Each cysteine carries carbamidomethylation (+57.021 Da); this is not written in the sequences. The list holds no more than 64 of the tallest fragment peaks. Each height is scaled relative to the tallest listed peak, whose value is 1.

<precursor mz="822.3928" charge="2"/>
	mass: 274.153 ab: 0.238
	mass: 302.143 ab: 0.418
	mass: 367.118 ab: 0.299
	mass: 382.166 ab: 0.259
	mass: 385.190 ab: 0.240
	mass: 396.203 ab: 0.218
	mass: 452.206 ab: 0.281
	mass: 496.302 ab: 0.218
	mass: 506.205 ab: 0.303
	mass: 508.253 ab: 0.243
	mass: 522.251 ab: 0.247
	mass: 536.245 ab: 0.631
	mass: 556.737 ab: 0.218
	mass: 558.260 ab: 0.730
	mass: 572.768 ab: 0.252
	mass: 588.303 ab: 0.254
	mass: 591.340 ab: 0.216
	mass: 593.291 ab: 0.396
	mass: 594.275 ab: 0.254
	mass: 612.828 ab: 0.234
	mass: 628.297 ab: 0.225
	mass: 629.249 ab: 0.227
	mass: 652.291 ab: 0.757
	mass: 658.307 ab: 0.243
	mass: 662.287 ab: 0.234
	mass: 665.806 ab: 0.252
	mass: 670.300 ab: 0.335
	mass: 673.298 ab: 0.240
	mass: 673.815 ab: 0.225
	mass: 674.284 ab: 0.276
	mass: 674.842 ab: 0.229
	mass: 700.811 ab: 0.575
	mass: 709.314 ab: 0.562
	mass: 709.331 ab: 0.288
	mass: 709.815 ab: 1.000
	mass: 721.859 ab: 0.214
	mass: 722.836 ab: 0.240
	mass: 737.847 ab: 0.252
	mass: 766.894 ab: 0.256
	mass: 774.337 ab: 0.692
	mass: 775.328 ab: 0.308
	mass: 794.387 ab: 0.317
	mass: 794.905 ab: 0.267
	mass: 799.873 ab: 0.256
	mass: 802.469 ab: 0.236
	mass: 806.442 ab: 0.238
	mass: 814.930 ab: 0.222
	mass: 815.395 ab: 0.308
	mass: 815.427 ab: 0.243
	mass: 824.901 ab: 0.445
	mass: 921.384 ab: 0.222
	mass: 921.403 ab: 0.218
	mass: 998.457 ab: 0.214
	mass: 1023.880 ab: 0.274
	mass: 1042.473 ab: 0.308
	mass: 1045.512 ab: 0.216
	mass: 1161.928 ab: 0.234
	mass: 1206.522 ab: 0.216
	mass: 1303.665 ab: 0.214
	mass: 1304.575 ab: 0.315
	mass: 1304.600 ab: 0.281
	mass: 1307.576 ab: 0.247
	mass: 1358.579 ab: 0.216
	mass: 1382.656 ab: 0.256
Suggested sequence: LLNPDGLFTDYYGR
ID confidence: 99%
Calculated mass: 1642.7991 Da; Precursor mass error: -17.1 ppm; Explained intensity: 22%; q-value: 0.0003; Specificity: one end was not made by the enzyme; Residues whose order the peaks leave open: D5-L7, Y11-R14
Peak identities:
452.206 y7-H2O++
558.260 y4
593.291 b6-NH3
652.291 y11++
673.298 y5
700.811 y12-NH3++
709.331 y12++
774.337 y6
921.403 y7
1206.522 y10

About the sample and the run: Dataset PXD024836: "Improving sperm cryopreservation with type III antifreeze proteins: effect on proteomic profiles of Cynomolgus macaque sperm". The sample: organism: Macaca fascicularis; material: sperm. Digestion: trypsin. For these measurements the instrument was timsTOF Pro.